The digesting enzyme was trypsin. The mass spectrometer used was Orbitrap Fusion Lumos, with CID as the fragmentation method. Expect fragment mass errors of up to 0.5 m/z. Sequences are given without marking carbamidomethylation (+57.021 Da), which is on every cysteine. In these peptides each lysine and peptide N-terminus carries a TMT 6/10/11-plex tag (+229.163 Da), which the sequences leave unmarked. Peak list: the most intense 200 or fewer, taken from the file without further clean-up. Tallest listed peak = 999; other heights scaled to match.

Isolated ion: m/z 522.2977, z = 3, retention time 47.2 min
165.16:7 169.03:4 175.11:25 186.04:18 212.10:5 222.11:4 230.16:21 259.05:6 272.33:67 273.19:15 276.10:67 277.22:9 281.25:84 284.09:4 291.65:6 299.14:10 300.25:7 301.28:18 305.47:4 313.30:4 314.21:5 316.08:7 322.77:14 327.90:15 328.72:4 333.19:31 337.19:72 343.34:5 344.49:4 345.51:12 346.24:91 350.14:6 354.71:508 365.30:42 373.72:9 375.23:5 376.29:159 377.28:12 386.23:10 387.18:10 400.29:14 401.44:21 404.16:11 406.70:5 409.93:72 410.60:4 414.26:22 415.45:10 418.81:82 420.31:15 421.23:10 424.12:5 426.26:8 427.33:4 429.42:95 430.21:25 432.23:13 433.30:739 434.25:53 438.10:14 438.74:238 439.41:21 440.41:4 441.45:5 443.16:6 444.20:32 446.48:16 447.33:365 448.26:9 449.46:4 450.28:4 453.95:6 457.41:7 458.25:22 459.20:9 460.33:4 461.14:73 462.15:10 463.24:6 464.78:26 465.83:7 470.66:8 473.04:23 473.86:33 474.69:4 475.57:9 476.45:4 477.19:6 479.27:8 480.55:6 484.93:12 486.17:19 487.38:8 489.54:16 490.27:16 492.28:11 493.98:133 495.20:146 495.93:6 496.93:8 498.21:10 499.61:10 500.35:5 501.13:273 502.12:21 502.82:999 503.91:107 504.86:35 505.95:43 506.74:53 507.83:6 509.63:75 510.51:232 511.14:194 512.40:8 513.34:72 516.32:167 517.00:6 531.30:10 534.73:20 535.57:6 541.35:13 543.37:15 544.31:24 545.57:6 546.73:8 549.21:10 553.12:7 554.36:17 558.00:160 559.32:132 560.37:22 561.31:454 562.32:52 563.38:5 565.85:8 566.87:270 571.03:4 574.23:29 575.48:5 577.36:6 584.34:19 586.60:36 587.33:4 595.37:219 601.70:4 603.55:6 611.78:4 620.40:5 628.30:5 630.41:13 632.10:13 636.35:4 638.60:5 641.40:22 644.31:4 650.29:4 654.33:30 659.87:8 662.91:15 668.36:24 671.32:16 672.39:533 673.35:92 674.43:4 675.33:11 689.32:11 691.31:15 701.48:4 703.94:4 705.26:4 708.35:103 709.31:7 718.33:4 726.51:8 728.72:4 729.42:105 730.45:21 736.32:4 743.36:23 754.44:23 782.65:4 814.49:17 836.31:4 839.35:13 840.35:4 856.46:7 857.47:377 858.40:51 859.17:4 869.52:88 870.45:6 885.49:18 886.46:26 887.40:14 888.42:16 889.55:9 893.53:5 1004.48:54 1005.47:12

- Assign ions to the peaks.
  376.29 y1; 433.30 y2; 561.31 y3; 281.25 y3++; 708.35 y4; 354.71 y4++; 418.81 y5++; 447.33 y6++; 458.25 b2; 559.32 b3; 672.39 b4; 729.42 b5; 365.30 b5++; 857.47 b6; 429.42 b6++; 1004.48 b7; 502.82 b7++; 566.87 b8++; 595.37 b9++; 544.31 y3-NH3; 493.98 b7-H2O++; 558.00 b8-H2O++; 516.32 precursor-H2O+++; 377.28 y1 isotope; 434.25 y2 isotope; 459.20 b2 isotope; 560.37 b3 isotope; 562.32 y3 isotope; 673.35 b4 isotope; 709.31 y4 isotope; 730.45 b5 isotope; 858.40 b6 isotope; 1005.47 b7 isotope

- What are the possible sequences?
  DLTIGQM(+15.99)QGK [0.99]

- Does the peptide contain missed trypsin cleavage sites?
  No, none.

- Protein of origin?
  Protein phosphatase methylesterase 1 (PPME1, Q9Y570), residues 329 to 338.

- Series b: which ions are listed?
  b2, b3, b4, b5, b6, b7, b8 and b9.

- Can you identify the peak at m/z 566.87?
  The peak at m/z 566.87 belongs to b8++, i.e. the first 8 residues (DLTIGQMQ), charge 2+.